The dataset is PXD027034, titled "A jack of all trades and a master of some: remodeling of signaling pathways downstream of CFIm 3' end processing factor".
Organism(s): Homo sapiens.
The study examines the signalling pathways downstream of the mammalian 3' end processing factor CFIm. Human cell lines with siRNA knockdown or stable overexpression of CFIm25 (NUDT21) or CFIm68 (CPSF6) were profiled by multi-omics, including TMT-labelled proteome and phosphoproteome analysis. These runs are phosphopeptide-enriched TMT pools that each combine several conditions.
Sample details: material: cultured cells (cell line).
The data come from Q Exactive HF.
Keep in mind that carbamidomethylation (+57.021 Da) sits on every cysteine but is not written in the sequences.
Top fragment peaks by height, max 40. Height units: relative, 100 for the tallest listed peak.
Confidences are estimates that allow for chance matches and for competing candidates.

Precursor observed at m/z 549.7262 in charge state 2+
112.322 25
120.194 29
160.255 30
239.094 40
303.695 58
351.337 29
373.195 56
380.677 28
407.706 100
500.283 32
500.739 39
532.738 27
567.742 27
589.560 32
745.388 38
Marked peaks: none
ID: none found